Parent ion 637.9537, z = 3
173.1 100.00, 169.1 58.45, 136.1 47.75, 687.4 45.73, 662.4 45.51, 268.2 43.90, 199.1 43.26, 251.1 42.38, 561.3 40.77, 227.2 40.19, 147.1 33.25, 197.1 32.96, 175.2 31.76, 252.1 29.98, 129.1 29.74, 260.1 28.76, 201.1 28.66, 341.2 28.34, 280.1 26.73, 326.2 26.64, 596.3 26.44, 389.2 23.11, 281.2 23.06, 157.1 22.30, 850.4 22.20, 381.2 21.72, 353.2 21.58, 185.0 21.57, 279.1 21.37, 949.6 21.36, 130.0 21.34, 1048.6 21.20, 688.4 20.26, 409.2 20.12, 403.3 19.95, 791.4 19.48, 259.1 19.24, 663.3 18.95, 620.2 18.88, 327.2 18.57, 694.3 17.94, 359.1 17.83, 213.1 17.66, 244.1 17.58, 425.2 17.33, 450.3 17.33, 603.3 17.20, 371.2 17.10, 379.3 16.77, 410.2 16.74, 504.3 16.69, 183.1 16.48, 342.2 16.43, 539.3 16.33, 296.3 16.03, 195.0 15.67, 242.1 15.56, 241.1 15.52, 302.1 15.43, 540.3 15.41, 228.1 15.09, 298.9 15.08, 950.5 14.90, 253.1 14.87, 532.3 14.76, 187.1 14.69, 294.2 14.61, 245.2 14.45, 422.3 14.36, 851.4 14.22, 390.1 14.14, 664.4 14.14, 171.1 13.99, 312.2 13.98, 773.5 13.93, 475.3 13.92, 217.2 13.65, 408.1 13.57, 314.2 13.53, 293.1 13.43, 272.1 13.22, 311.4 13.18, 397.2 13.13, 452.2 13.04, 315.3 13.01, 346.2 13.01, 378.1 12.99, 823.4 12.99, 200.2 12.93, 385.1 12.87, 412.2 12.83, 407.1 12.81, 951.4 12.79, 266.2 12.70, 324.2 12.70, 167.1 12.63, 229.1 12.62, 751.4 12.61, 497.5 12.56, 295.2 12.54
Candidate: SLPVALES[Phospho]DEETGDELK (98%)
PTMs: phosphorylation on S8
Formula: C77H127N18O36P
Theoretical neutral mass: 1910.8398 Da
Source protein: Junctophilin-3 (Jph3, Q9ET77)
Position in protein: 699-715
Assignments:
mz,ion
173.1,a2
662.4,y6
199.1,b4 2+
561.3,y5
147.1,y1
129.1,y1-H2O
260.1,y2
201.1,b2
389.2,y3
791.4,y7
663.3,y6 M+1
450.3,b5-H2O
371.2,y3-H2O
379.3,b4-H2O
504.3,y4
183.1,b2-H2O
242.1,y2-H2O
397.2,b4

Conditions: This one is from Mus musculus. Data acquired on Orbitrap Fusion Lumos. Low-resolution MS/MS; allow 0.5 m/z on fragment masses.